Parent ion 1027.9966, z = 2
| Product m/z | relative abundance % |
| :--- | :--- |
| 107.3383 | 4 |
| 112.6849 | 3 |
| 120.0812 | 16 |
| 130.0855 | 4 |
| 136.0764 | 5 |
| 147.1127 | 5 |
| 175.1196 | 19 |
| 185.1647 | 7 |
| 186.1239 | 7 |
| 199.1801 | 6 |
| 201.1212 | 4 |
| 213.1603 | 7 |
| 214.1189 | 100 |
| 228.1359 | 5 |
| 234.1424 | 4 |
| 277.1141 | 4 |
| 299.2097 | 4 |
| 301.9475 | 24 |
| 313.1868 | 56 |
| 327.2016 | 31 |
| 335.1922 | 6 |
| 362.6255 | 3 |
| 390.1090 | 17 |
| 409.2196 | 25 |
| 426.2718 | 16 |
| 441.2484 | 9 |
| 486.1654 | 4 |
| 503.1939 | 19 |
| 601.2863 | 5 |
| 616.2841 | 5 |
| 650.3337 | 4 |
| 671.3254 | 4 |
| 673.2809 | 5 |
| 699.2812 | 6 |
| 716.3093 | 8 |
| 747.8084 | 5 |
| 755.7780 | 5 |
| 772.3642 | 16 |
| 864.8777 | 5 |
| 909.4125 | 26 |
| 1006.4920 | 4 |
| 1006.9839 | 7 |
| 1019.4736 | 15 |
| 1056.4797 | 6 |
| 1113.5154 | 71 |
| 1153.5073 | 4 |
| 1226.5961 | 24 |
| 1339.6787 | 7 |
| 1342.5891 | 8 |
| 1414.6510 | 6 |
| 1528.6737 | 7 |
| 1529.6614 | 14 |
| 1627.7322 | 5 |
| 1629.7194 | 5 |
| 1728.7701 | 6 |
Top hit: [+43.0058]-GLLNC[+57.0215]DLIGFHTFDYAR 0.85
Calculated monoisotopic mass: 2053.9680 Da
Precursor error: +5.2 ppm
Backbone bonds with an ion: 13 of 16
Stretches of unproven order: G1-L2, F13-D14, Y15-A16
Peaks accounted for: 175.1196 [y1+ +R]; 409.2196 [y3+ +YA]; 671.3254 [y5+ +FD]; 772.3642 [y6+ +T]; 909.4125 [y7+ +H]; 1056.4797 [y8+ +F]; 1113.5154 [y9+ +G]; 1226.5961 [y10+ +I]; 1339.6787 [y11+ +L]; 1728.7701 [y14+ +NC[+57.0215]D]; 864.8777 [y14++]; 214.1189 [b2+ +[+43.0058]-GL]; 327.2016 [b3+ +L]; 441.2484 [b4+ +N]; 601.2863 [b5+ +C[+57.0215]]; 716.3093 [b6+ +D]; 699.2812 [b6-NH3+]; 1629.7194 [b14-NH3+]; 186.1239 [a2+]; 299.2097 [a3+]; 1019.4736 [precursor-NH3++]; 228.1359 [int(LN)]; 390.1090 [int(NC[+57.0215]D)]; 503.1939 [int(LNC[+57.0215]D)]; 120.0812 [Imm-F]; 136.0764 [Imm-Y]

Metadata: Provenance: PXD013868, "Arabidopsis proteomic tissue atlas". Organism: Arabidopsis thaliana. Sample details: strain: Columbia-0; genotype: wild type. Enzymatic digestion was performed using trypsin. Tandem mass spectra were obtained on Q Exactive HF by means of HCD fragmentation.